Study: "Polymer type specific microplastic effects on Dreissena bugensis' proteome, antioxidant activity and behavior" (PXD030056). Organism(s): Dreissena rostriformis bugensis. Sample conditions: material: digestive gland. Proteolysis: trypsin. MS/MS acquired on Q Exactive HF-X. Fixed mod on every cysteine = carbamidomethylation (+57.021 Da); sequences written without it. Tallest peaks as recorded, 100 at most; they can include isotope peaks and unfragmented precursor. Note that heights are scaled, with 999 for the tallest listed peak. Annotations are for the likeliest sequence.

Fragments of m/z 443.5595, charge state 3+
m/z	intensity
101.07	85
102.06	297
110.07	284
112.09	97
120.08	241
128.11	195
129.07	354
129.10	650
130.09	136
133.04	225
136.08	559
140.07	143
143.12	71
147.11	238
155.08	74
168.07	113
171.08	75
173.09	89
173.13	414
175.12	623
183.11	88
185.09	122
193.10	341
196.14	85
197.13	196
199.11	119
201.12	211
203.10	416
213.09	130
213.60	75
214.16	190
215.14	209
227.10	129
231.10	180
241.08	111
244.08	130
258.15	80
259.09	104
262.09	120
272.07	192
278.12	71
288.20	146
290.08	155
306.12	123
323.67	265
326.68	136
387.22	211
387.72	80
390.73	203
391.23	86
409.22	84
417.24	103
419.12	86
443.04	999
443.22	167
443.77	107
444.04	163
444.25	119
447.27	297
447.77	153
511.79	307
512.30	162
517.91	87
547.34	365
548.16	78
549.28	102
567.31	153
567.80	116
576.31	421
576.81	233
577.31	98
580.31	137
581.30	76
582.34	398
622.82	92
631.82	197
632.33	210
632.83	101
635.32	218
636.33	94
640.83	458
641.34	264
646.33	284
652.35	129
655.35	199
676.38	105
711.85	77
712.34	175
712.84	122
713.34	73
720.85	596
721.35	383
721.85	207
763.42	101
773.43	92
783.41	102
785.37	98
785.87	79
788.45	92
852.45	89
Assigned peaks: y1 (175.12), y5 (655.35), y6 (783.41), a2 (215.14), immonium Q (101.07), immonium E (102.06), immonium H (110.07), immonium R-NH3 (112.09)
Peptide: IEATMQHEITR
Certainty: 90%
Lower-ranked matches: -
Molecular formula: C55H93N17O19S
Calculated mass: 1327.6554 Da
Precursor error: +0.9 ppm
Protein: Myosin motor domain-containing protein (DPMN_028557, A0A9D4LXH1)
Neutral mass: 1327.657 Da
Order not shown by the fragments: I1-M5, H7-T10